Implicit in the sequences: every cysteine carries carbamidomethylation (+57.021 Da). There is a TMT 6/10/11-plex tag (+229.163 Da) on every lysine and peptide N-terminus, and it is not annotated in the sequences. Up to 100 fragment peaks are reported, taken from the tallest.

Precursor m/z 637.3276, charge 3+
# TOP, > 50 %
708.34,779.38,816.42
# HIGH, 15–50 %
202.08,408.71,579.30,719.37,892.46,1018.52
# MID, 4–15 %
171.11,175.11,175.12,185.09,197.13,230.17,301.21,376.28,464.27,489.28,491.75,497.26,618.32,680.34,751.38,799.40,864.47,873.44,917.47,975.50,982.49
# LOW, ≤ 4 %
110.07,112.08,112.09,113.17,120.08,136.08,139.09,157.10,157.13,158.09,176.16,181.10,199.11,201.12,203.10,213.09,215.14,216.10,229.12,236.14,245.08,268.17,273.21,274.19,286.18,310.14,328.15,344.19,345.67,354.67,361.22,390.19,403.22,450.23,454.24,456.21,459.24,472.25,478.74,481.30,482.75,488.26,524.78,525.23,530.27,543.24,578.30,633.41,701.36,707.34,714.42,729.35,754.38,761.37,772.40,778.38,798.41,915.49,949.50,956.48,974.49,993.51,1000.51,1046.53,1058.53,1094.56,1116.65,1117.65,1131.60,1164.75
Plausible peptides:
- AYDEAITTPTEQSVR (confidence 99%)
Mods: only the fixed ones | Precursor mass error: -1.2 ppm | Intensity explained: 82% | Backbone bonds with an ion: 14 of 14 | Precursor neutral mass: 1908.961 Da | Order not shown by the fragments: none
Assignments: 779.38 b5, 816.42 y7, 708.34 b4, 579.30 b3, 1018.52 y9, 719.37 y6, 408.71 y7 2+, 892.46 b6, 975.50 b7-H2O, 917.47 y8, 751.38 a5, 175.12 y1, 185.09 int. TT-H2O, 618.32 y5, 230.17 intact tag, 489.28 y4, 197.13 int. IT-H2O, 680.34 a4, 301.21 b1, 464.27 b2, 171.11 int. TP-CO, 864.47 a6, 175.11 int. TT-CO, 799.40 y7-NH3, 798.41 y7-H2O, 361.22 y3, 199.11 int. TP, 993.51 b7, 456.21 int. PTEQ, 268.17 int. AIT-H2O, 136.08 imm(Y), 215.14 int. IT, 273.21 a1, 1131.60 y10, 158.09 y1-NH3, 761.37 b5-H2O, 472.25 y4-NH3, 203.10 int. TT, 1000.51 y9-H2O, 701.36 y6-H2O, 181.10 int. TP-H2O, 245.08 int. DE, 459.24 y8 2+, 216.10 int. QS, 328.15 int. PTE, 450.23 y8-H2O 2+, 310.14 int. PTE-H2O, 274.19 y2, 286.18 int. AIT, 1094.56 b8, 236.14 y4-H2O 2+, 344.19 y3-NH3, 112.09 imm(R-NH3), 543.24 int. PTEQS

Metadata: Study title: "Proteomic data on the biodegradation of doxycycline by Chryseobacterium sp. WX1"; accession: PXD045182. Taxonomy: Chryseobacterium sp. P567. Enzyme used for proteolysis: trypsin. Tandem mass spectra were obtained on Orbitrap Exploris 480 by means of HCD fragmentation.